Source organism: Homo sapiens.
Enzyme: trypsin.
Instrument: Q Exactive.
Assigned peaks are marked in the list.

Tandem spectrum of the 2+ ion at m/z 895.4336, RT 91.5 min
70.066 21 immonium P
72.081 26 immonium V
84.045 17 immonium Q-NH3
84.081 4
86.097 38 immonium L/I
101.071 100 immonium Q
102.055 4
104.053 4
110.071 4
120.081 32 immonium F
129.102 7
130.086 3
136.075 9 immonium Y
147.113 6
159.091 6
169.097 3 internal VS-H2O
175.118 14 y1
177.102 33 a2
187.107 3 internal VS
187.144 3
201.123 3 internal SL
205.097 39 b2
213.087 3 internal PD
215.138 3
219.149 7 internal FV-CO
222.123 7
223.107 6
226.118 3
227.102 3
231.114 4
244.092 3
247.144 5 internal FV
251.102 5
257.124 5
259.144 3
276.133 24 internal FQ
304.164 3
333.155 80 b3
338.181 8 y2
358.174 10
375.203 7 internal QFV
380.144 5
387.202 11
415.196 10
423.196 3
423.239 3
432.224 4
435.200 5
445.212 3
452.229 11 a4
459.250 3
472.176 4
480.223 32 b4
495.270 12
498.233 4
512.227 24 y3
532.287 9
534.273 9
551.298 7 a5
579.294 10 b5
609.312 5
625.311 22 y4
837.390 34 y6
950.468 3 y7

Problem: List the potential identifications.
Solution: GFQFVSSSLPDIC(pam)YR (almost certain)

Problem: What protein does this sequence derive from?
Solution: CCHC-type zinc finger nucleic acid binding protein (CNBP, P62633), residues 42 to 56.

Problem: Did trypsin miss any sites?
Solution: No site was missed.